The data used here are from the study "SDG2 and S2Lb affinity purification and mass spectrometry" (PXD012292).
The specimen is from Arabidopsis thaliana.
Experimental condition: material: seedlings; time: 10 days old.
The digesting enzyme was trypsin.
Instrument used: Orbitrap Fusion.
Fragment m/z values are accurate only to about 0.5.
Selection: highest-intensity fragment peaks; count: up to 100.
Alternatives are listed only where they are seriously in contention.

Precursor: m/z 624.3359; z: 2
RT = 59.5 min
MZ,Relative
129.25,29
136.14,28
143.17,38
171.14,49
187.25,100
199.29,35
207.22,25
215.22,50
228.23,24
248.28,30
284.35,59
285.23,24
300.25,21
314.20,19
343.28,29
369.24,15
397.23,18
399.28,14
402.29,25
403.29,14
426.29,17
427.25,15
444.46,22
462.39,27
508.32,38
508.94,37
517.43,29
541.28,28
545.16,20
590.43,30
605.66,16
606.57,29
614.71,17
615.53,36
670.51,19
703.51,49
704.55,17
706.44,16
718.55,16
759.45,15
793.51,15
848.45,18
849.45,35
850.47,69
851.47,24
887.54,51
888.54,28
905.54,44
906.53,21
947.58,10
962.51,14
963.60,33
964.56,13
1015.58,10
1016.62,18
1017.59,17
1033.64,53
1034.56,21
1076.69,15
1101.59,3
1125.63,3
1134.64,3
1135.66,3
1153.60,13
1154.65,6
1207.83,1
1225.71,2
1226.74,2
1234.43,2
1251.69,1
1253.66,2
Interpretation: DVQW[Oxidation]LQTITK
Confidence in the match: highly likely
Alternative assignments: none found
Modified residues: oxidation on W4
Chemical formula: C56H90N14O18
Precursor mass error: +1.2 ppm
Explained intensity: 39%
Neutral mass: 1246.657 Da
Residues the ladder does not order: D1-V2
Ion assignments:
y1-H2O+	129.25
a2+	187.25
b2+	215.22
y2+	248.28
b3+	343.28
y4-H2O+ or y7-H2O++	444.46
y4+	462.39
y8++ or a4+	517.43
y5+	590.43
precursor-H2O++	615.53
y6+	703.51
y6+ isotope	704.55
b7+	887.54
y7+	905.54
y7+ isotope	906.53
y8-NH3+	1016.62
y8+	1033.64
y8+ isotope	1034.56
b9+	1101.59